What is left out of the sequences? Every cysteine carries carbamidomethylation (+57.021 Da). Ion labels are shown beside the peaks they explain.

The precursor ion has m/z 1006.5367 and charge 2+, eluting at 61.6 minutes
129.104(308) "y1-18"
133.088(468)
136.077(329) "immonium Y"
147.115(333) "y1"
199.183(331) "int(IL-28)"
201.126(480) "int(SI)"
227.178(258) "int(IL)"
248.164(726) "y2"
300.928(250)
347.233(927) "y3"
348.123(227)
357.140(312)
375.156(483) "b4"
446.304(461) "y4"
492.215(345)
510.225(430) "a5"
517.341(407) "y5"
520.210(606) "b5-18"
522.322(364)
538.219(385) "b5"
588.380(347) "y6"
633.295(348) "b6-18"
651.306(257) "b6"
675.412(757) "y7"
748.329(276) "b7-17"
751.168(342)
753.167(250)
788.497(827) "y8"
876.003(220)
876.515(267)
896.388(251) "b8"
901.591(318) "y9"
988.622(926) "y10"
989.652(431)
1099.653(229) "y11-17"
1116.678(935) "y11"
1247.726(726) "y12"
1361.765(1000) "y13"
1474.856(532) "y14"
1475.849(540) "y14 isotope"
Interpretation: ATDSYLNMQSILSAAVVTK
Assignment confidence: 99%
Modified residues: none | Calculated monoisotopic mass: 2011.0296 Da | Precursor neutral mass: 2011.059 Da | Residues the ladder does not order: A1-S4

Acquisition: The sample: material: bacterial cells; medium: meat simulation medium; time: exponential growth phase. The protease here was trypsin. Instrument: Q Exactive HF-X; fragmentation: HCD.